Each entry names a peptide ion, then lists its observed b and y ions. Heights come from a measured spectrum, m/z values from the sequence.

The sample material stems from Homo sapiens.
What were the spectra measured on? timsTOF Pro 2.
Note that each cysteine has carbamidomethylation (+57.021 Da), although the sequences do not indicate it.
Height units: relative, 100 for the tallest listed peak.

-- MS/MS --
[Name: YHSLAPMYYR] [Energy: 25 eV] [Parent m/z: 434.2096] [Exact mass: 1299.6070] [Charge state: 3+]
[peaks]
(301.1295 22) (b2)
(335.1714 23) (b6^2)
(338.1823 30) (y2)
(365.1731 28) (y5^2)
(388.1616 19) (b3)
(400.6916 31) (y6^2)
(501.2456 100) (y3)
(572.2827 69) (b5)
(632.2861 50) (y4)
(669.3355 7) (b6)
(729.3389 32) (y5)
(800.3760 16) (y6)

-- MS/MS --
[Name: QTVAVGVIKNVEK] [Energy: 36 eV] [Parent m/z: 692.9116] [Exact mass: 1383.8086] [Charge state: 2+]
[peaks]
(230.1135 71) (b2)
(400.2191 100) (b4)
(489.2667 56) (y4)
(617.3617 13) (y5)
(655.3774 47) (b7)
(730.4457 74) (y6)
(829.5142 26) (y7)
(886.5356 69) (y8)
(985.6041 45) (y9)
(1056.6411 52) (y10)
(1155.7096 38) (y11)

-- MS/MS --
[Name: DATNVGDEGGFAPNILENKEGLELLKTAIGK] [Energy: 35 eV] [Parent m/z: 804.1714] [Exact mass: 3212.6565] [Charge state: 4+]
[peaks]
(288.1190 67) (b3)
(388.2554 75) (y4)
(402.1619 54) (b4)
(501.2303 73) (b5)
(558.2518 10) (b6)
(617.3981 53) (y6)
(636.3821 84) (y12^2)
(673.2787 32) (b7)
(730.4822 56) (y7)
(757.4510 70) (y14^2)
(802.3214 40) (b8)
(821.9724 22) (y15^2)
(843.5662 44) (y8)
(859.3428 50) (b9)
(878.5144 84) (y16^2)
(916.3643 24) (b10)
(1040.6042 31) (y19^2)
(1076.1228 66) (y20^2)
(1134.4698 37) (b12)
(1142.7144 24) (y11)
(1178.1677 100) (y22^2)
(1206.6785 66) (y23^2)

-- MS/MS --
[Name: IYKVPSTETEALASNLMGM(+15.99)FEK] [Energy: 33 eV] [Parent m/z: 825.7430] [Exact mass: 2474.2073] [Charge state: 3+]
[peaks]
(276.1554 18) (y2)
(277.1547 23) (b2)
(405.2496 17) (b3)
(423.2238 38) (y3)
(436.2062 60) (y7^2)
(459.7502 29) (b8^2)
(504.3181 29) (b4)
(510.2740 23) (b9^2)
(536.7437 35) (y9^2)
(570.2592 24) (y4)
(572.2623 57) (y10^2)
(574.7953 31) (b10^2)
(610.3139 100) (b11^2)
(627.2807 37) (y5)
(628.8043 30) (y11^2)
(664.3229 25) (y12^2)
(666.8559 52) (b12^2)
(702.3745 50) (b13^2)
(728.8442 30) (y13^2)
(745.8905 22) (b14^2)
(758.3212 66) (y6)
(779.3680 42) (y14^2)
(789.4505 9) (b7)
(802.9119 29) (b15^2)
(859.4540 60) (b16^2)
(871.4052 30) (y7)
(918.4931 42) (b8)
(924.9742 26) (b17^2)
(953.4850 32) (b18^2)
(985.4482 27) (y8)
(986.4556 17) (y18^2)
(1019.5408 24) (b9)
(1027.0027 26) (b19^2)
(1035.9897 25) (y19^2)
(1072.4802 23) (y9)
(1100.0372 31) (y20^2)
(1100.5369 50) (b20^2)
(1143.5173 22) (y10)
(1165.0581 16) (b21^2)
(1219.6205 24) (b11)
(1327.6384 18) (y12)
(1332.7046 5) (b12)
(1403.7417 5) (b13)

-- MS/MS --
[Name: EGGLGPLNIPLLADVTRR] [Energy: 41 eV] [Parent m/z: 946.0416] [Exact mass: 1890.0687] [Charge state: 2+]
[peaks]
(357.1768 38) (b4)
(432.2677 62) (y3)
(531.3362 40) (y4)
(646.3631 79) (y5)
(738.3781 87) (b8)
(943.5684 43) (y8)
(948.5149 100) (b10)
(1040.6211 88) (y9)

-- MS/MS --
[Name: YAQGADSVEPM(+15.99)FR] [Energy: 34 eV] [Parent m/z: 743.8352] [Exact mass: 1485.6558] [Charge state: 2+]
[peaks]
(420.1878 69) (b4)
(469.2228 100) (y3)
(491.2249 90) (b5)
(566.2755 58) (y4)
(606.2518 77) (b6)
(693.2839 78) (b7)
(695.3181 71) (y5)
(881.4186 59) (y7)
(921.3948 37) (b9)
(996.4455 86) (y8)
(1067.4827 53) (y9)
(1124.5040 67) (y10)

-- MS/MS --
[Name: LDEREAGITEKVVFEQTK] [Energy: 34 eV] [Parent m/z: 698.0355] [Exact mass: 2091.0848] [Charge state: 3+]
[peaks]
(376.2191 16) (y3)
(489.7846 73) (y8^2)
(554.3058 73) (y9^2)
(621.8199 73) (b11^2)
(652.3301 52) (y5)
(661.3718 100) (y11^2)
(671.3541 86) (b12^2)
(714.3417 33) (b6)
(720.8883 71) (b13^2)
(751.3985 59) (y6)
(771.3632 39) (b7)
(794.4225 86) (b14^2)
(850.4669 41) (y7)
(884.4472 60) (b8)
(973.4969 49) (b17^2)
(978.5619 25) (y8)
(985.4949 28) (b9)
(990.0076 58) (y17^2)
(1107.6045 34) (y9)
(1114.5375 12) (b10)
(1208.6521 41) (y10)
(1242.6324 29) (b11)

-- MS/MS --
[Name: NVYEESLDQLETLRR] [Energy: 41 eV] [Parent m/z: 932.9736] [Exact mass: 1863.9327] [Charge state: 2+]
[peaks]
(377.1819 72) (b3)
(506.2245 100) (b4)
(545.3518 41) (y4)
(635.2672 28) (b5)
(674.3944 55) (y5)
(915.5370 44) (y7)
(950.4102 25) (b8)

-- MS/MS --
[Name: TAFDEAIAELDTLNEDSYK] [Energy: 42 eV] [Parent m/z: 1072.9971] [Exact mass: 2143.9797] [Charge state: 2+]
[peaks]
(310.1761 8) (y2)
(320.1605 12) (b3)
(397.2082 11) (y3)
(435.1874 18) (b4)
(512.2351 15) (y4)
(564.2300 31) (b5)
(635.2672 58) (b6)
(641.2777 12) (y5)
(748.3512 100) (b7)
(755.3206 38) (y6)
(819.3883 50) (b8)
(868.4047 19) (y7)
(948.4309 45) (b9)
(969.4524 25) (y8)
(1061.5150 20) (b10)
(1084.4794 36) (y9)
(1176.5419 11) (b11)
(1197.5634 23) (y10)
(1277.5896 10) (b12)
(1326.6060 31) (y11)
(1390.6737 2) (b13)
(1397.6431 19) (y12)
(1510.7272 12) (y13)
(1581.7643 9) (y14)
(1633.7592 5) (b15)

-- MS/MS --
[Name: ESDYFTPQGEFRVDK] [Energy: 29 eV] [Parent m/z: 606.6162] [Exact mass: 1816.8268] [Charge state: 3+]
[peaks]
(332.1088 19) (b3)
(361.2082 16) (y3)
(489.7538 24) (y8^2)
(495.1722 12) (b4)
(517.3093 17) (y4)
(538.2802 77) (y9^2)
(588.8040 54) (y10^2)
(642.2406 8) (b5)
(662.3383 100) (y11^2)
(664.3777 13) (y5)
(743.2883 13) (b6)
(743.8699 39) (y12^2)
(793.4203 8) (y6)
(801.3834 24) (y13^2)
(844.8994 20) (y14^2)
(850.4418 26) (y7)
(978.5003 5) (y8)
(1075.5531 17) (y9)
(1176.6007 5) (y10)
(1323.6692 5) (y11)

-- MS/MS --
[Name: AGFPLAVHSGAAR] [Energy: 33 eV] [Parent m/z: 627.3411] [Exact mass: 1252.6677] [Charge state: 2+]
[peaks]
(373.1870 72) (b4)
(374.2146 48) (y4)
(486.2711 44) (b5)
(598.3056 73) (y6)
(697.3740 100) (y7)
(768.4111 88) (y8)
(881.4952 51) (y9)
(978.5479 35) (y10)
(1079.5632 11) (b12)
(1125.6163 54) (y11)

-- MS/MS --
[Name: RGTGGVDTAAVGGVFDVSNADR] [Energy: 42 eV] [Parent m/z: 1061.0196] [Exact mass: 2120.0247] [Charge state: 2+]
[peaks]
(643.3158 36) (b7)
(661.3264 100) (y6)
(985.5062 74) (b11)
(1306.6385 36) (y13)
(1478.7234 39) (y15)

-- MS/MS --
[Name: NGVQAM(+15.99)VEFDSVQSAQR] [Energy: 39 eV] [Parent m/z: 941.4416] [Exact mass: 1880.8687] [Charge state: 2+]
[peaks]
(271.1401 53) (b3)
(399.1987 21) (b4)
(589.3052 100) (y5)
(617.2712 45) (b6)
(688.3737 9) (y6)
(716.3396 48) (b7)
(775.4057 19) (y7)
(890.4326 30) (y8)
(992.4506 38) (b9)
(1037.5011 32) (y9)
(1107.4775 47) (b10)
(1166.5437 8) (y10)
(1265.6121 32) (y11)
(1412.6475 17) (y12)